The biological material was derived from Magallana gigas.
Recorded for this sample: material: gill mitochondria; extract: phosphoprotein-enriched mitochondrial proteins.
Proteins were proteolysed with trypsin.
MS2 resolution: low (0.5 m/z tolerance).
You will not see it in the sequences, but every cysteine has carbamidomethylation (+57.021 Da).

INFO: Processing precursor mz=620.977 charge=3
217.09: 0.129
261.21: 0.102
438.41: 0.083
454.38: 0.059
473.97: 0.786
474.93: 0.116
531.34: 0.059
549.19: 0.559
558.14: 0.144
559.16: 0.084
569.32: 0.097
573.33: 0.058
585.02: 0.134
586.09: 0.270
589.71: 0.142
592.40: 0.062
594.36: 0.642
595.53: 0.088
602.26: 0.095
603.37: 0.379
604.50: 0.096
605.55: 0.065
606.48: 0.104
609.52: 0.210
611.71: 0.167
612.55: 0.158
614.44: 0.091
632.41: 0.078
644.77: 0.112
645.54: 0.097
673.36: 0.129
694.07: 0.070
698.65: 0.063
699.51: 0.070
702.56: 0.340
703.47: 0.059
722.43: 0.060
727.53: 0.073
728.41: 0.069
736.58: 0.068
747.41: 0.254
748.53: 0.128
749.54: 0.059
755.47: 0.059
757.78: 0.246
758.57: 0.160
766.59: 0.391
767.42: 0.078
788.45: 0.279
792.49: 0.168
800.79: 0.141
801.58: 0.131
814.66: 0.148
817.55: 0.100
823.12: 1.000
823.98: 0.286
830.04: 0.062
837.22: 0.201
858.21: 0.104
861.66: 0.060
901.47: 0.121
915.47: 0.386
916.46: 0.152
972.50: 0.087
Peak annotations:
261.21,y2 +NK
632.41,y5 +ELE
747.41,y6 +D
438.41,y7++ +K
473.97,y8++ +A
531.34,y9++ +D
644.77,y11++ +VK
702.56,y12++ +D
766.59,y13++ +Q
823.12,y14++ +L
217.09,b2 +SE
573.33,b5 +LQD
915.47,b8 +VKD
558.14,b10++ +AK
736.58,b13++ +DEL
858.21,b15++ +EN
614.44,y5-H2O
606.48,b11-H2O++
727.53,b13-H2O++
748.53,y6 isotope
916.46,b8 isotope
What it could be:
- SELQDVKDAKDELENK (confident)
PTMs: none; Calculated mass: 1859.9113 Da; Intensity explained: 42%; Protein match: Mitochondria-eating protein C-terminal domain-containing protein (CGI_10002332, K1PU25); Protein positions: 550-565; Precursor neutral mass: 1859.909 Da; Order not fixed by the main ion series: S1-E2, V6-K7, E12-L13